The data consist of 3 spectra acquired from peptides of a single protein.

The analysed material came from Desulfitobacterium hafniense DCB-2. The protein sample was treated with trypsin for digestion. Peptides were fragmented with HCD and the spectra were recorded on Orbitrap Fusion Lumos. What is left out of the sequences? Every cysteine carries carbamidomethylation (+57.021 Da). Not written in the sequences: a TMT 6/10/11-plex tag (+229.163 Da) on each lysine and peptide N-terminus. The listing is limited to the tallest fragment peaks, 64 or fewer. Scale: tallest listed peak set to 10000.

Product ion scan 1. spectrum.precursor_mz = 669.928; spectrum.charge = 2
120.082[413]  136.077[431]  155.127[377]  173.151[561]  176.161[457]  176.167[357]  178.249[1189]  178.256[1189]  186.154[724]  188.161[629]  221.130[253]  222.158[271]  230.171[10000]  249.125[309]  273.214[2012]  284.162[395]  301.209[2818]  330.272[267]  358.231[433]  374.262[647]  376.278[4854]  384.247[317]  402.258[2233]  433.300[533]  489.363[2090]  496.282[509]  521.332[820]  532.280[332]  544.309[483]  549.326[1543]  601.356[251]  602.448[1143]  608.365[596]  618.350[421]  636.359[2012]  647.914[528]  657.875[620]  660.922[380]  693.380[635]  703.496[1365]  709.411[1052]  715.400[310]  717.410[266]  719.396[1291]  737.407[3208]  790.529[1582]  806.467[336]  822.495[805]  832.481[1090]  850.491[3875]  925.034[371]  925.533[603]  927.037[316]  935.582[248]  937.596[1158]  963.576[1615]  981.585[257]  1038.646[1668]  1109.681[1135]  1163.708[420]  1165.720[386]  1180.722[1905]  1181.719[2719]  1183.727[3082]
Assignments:
ion	m/z
immonium F	120.082
internal TF-CO	221.130
intact tag	230.171
internal TF	249.125
a1	273.214
b1	301.209
a2	374.262
y1	376.278
b2-H2O	384.247
b2	402.258
y2	489.363
a3	521.332
b3	549.326
y3	602.448
a4	608.365
b4-H2O	618.350
b4	636.359
prec-H2O++	660.922
y4	703.496
a5	709.411
b5-H2O	719.396
b5	737.407
y5	790.529
a6	822.495
b6-H2O	832.481
b6	850.491
a7	935.582
y6	937.596
b7	963.576
y7	1038.646
Top hit: ATFSTLIK
Confidence: very strong, 99%
Alternative assignments: none

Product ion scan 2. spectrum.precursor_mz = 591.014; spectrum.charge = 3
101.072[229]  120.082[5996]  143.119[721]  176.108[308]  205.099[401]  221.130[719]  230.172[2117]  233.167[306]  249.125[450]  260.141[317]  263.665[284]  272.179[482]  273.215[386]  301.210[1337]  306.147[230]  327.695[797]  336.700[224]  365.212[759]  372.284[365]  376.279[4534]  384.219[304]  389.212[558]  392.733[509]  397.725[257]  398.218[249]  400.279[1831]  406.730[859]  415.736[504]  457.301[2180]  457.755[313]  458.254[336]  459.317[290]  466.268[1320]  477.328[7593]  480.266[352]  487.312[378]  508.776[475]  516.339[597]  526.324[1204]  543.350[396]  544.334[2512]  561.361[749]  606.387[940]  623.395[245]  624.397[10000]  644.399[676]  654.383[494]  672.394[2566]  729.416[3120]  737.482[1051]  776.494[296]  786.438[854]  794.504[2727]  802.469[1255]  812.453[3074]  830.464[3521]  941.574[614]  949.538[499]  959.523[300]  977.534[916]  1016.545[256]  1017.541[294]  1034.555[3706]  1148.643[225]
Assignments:
ion	m/z
immonium Q	101.072
immonium F	120.082
internal FG	205.099
internal TF-CO	221.130
intact tag	230.172
internal TF	249.125
a1	273.215
b1	301.210
internal GTF	306.147
a2	372.284
y1	376.279
b2	400.279
b3	457.301
y2-H2O	459.317
y2	477.328
a4	516.339
b4-H2O	526.324
b4	544.334
y3-H2O	606.387
y3	624.397
a5	644.399
b5-H2O	654.383
b5	672.394
b6	729.416
y4	737.482
y5-H2O	776.494
y5	794.504
a7	802.469
b7-H2O	812.453
b7	830.464
y6	941.574
a8	949.538
b8-H2O	959.523
b8	977.534
b9-H2O	1016.545
b9-H2O isotope	1017.541
b9	1034.555
Top hit: AVGSQGTFGIFTK
Confidence: very strong, 99%
Alternative assignments: none

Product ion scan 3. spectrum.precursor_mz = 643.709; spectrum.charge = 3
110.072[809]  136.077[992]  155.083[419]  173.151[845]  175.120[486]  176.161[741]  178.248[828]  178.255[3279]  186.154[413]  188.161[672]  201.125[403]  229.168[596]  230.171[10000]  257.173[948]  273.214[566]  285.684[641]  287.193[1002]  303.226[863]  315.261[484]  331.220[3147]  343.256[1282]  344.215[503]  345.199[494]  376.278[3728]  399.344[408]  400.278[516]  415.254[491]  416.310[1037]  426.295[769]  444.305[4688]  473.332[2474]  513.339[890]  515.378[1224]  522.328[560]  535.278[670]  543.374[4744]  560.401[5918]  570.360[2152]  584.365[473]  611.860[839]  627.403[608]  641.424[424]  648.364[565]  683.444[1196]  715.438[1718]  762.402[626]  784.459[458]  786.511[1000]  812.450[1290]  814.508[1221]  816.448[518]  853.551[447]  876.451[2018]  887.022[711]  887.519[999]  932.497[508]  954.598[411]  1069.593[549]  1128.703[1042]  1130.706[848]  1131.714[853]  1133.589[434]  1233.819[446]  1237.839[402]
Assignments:
ion	m/z
immonium H	110.072
intact tag	230.171
y2++	257.173
a1	273.214
y3++	285.684
y1	376.278
y2	513.339
b3	535.278
y3	570.360
y9++	584.365
b4	648.364
y4	683.444
b6	762.402
b7-CH4SO	812.450
y6	853.551
b7	876.451
y7	954.598
b10-CH4SO	1069.593
b10	1133.589
Top hit: AM[+15.9949]SLGGNVTGLLGHK
Confidence: very strong, 99%
Alternative assignments: none

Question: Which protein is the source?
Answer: FAD linked oxidase domain protein (Dhaf_4383, B8FVI6).

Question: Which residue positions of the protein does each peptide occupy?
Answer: AVGSQGTFGIFTK (185-197), ATFSTLIK (224-231), AMSLGGNVTGLLGHK (376-390).

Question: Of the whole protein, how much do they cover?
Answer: 8% of the sequence (36 out of 430 residues).